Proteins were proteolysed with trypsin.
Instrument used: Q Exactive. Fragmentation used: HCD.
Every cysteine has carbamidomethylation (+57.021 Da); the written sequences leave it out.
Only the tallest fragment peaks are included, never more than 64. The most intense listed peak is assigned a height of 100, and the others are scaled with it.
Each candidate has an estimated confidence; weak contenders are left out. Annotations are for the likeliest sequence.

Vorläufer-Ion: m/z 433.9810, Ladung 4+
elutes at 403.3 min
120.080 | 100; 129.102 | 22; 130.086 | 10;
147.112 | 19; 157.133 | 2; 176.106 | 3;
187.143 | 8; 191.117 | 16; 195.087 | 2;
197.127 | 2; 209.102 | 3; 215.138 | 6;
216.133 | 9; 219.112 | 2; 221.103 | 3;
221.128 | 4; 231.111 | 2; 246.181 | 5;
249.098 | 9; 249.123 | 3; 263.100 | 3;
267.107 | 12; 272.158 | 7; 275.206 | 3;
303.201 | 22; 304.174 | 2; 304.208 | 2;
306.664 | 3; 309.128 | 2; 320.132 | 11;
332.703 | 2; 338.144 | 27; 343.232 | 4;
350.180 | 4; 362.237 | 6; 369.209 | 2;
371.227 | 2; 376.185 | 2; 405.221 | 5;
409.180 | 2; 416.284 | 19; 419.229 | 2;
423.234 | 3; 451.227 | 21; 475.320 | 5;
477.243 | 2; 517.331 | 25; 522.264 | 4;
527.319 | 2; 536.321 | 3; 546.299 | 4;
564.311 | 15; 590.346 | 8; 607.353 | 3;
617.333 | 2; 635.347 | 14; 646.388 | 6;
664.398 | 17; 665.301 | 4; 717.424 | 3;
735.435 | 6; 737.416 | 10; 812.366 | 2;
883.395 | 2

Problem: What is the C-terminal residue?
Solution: The residue is lysine (K).

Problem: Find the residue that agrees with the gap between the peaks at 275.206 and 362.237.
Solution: The match is serine (S): gap 87.031, residue mass 87.032.

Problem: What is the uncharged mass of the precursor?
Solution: The value is 1731.895 Da, the product of (m/z − 1.00728) and 4.

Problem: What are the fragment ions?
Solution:
147.112 y(1) +K
275.206 y(2) +K
362.237 y(3) +S
475.320 y(4) +I
590.346 y(5) +D
737.416 y(6) +F
369.209 y(6)(2+)
219.112 b(2) +AF
883.395 b(8)
129.102 y(1)-H2O
130.086 y(1)-NH3
191.117 a(2)
309.128 internal-GHN
376.185 internal-IFD
120.080 F immonium

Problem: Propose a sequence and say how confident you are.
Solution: AFGHNINEIFDISKK
Posterior probability: 0.99
Likely also present: EHALLAFTLGVK (3+), giving y(2) 246.181, b(2) 267.107, y(3) 303.201, b(3) 338.144, y(4) 416.284, b(4) 451.227, y(5) 517.331, b(5) 564.311, b(6) 635.347, y(6) 664.398, y(7) 735.435